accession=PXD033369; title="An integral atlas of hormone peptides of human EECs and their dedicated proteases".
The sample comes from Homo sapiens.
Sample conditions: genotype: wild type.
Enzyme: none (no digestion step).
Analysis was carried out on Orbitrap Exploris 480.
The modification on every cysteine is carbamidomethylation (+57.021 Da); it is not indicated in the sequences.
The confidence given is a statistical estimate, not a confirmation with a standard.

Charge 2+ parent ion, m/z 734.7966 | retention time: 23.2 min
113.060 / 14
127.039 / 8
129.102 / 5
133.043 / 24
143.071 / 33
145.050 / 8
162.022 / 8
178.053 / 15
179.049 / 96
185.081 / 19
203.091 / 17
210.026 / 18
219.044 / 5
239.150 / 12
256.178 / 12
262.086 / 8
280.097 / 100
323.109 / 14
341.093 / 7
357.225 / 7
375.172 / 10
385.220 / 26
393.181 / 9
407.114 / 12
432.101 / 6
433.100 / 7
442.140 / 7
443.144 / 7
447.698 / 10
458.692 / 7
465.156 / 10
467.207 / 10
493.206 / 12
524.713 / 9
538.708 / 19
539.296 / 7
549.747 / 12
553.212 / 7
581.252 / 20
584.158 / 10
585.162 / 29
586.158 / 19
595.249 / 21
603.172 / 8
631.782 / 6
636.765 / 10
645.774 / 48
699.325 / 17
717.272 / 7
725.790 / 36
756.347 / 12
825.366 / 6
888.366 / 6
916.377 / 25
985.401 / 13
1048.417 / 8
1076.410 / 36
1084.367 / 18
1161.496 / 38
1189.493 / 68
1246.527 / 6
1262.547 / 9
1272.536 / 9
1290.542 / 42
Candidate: VREPGCGCCLTC - 99%
Matched intensity: 65%
Bonds covered: 9 of 11
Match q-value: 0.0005
Measured neutral mass: 1467.579 Da
Peak identities: 280.10: y(2), 179.05: y(1), 1189.49: b(10), 645.77: b(11)^2, 1290.54: b(11), 1161.50: a(10), 725.79: p-H2O^2, 1076.41: b(9), 385.22: b(3), 916.38: b(8), 133.04: immonium C(cam), 595.25: b(10)^2, 538.71: b(9)^2, 1084.37: y(9), 699.33: b(6), 256.18: b(2), 239.15: b(2)-NH3, 756.35: b(7), 636.77: b(11)-H2O^2, 375.17: y(3)-H2O, 1272.54: b(11)-H2O, 393.18: y(3), 1262.55: a(11), 1048.42: a(9), 262.09: y(2)-H2O, 458.69: b(8)^2, 539.30: b(5), 553.21: y(4), 357.23: a(3)